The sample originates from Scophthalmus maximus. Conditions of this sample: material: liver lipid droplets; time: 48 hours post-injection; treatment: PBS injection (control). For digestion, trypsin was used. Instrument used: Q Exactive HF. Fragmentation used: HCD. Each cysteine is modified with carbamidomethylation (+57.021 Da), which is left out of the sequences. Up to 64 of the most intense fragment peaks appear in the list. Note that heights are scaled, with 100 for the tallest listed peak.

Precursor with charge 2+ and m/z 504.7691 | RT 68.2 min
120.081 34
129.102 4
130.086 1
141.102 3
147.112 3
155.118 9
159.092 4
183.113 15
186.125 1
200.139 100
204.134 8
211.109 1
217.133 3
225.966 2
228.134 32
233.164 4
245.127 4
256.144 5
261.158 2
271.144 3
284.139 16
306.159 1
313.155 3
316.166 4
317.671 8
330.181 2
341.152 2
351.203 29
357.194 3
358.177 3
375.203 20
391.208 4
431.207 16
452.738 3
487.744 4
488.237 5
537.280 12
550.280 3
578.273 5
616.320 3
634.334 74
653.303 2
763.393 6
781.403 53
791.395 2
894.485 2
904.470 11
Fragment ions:
m/z 120.08: imm F
m/z 129.10: y1-H2O
m/z 130.09: y1-NH3
m/z 147.11: y1
m/z 159.09: imm W
m/z 186.13: y2-H2O
m/z 200.14: a2
m/z 204.13: y2
m/z 211.11: b2-NH3
m/z 217.13: internal FP-CO
m/z 228.13: b2
m/z 233.16: internal LF-CO
m/z 245.13: internal FP
m/z 256.14: internal PW-CO
m/z 261.16: internal LF
m/z 284.14: internal PW
m/z 317.67: y5++
m/z 351.20: y3
m/z 357.19: b3-H2O
m/z 358.18: b3-NH3
m/z 375.20: b3
m/z 391.21: y6++
m/z 431.21: internal FPW
m/z 537.28: y4
m/z 578.27: internal FPWF
m/z 634.33: y5
m/z 781.40: y6
m/z 894.49: y7
Putative peptide: NLFPWFGK (prob. 99%)
Mods: none; Calculated mass: 1007.5229 Da; Observed mass: 1007.524 Da; Specificity: one end was not made by the enzyme